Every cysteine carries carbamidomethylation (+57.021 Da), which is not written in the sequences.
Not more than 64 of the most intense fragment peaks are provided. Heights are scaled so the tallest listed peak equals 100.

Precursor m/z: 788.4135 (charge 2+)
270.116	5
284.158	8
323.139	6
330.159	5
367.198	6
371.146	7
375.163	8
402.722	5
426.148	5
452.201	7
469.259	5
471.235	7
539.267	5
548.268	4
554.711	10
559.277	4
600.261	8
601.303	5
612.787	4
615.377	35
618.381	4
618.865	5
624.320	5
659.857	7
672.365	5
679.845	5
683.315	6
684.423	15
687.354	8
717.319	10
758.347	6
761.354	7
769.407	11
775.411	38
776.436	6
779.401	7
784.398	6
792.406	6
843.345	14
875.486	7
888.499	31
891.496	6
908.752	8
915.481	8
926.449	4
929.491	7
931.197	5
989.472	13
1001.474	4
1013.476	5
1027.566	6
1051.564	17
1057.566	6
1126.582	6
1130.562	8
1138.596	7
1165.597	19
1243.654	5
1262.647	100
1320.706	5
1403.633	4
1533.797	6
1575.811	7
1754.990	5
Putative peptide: LAEPNYLCLLDVR
ID confidence: 0.99
PTMs: only the fixed ones | Molecular formula: C70H114N18O21S | Precursor mass error: -0.1 ppm | Cleavages seen: 6 of 12 | Protein's organism: Mus musculus | Precursor neutral mass: 1574.812 Da
Peak annotations: 615.377 [y5]; 775.411 [y6]; 888.499 [y7]; 1051.564 [y8]; 1165.597 [y9]; 1262.647 [y10]; 687.354 [y11-18^2]; 784.398 [b7-17]; 779.401 [prec-18^2]; 1575.811 [prec]; 375.163 [int(PNY)]

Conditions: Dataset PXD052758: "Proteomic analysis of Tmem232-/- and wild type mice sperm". In terms of species, the sample is from Mus musculus. The sample: material: sperm from caudal epididymis; time: 8 weeks old; multiplexed genotypes: Tmem232 knockout and wild type. Proteolysis: trypsin. Instrument for these spectra: timsTOF Pro. Where isotope peaks gave a fragment's charge, it was converted to its singly charged m/z.